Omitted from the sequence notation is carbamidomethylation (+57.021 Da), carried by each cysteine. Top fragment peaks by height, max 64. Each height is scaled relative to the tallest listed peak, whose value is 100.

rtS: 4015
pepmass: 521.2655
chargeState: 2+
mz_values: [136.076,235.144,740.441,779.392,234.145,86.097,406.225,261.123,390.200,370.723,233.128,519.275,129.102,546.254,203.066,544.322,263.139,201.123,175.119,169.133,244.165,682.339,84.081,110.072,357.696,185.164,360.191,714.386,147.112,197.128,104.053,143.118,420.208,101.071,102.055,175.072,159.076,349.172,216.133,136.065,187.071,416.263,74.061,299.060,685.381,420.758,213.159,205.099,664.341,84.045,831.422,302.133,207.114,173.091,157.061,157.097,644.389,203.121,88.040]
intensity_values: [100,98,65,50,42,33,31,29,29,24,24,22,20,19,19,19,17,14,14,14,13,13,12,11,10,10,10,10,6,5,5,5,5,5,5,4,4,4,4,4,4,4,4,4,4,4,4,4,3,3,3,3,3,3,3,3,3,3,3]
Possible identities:
- YVPYVADSK (prob. 99%)
Molecular formula: C49H72N10O15
Calculated monoisotopic mass: 1040.5179 Da
Error: -1.4 ppm
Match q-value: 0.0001
Fragment assignments: imm. K-NH3 84.081 | imm. D 88.040 | y1-H2O 129.102 | imm. Y 136.076 | y1 147.112 | int(AD-CO) 159.076 | int(VP-CO) 169.133 | int(DS-CO) 175.072 | int(AD) 187.071 | int(VP) 197.128 | int(DS) 203.066 | y2-H2O 216.133 | int(PY-CO) 233.128 | y2 234.145 | a2 235.144 | int(PY) 261.123 | b2 263.139 | y3 349.172 | b3 360.191 | y7 2+ 390.200 | y4 420.208 | y5 519.275 | int(PYVAD) 546.254 | y6 682.339 | y7 779.392

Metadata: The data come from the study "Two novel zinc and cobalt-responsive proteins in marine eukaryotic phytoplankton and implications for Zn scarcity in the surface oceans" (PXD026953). Log-phase biomass pooled from duplicate cultures; SDS/HEPES lysis, DTT/iodoacetamide, magnetic bead (SP3-like) cleanup, overnight trypsin digestion; reverse-phase LC-MS/MS on a Q Exactive, technical triplicate injections, spectral counting. Recorded for this sample: organism: Thalassiosira pseudonana; strain: CCMP1335; material: whole cells; treatment: zinc added (no cobalt); time: log phase; medium: EDTA-buffered trace metal seawater medium. Digested with trypsin. Instrument | Q Exactive.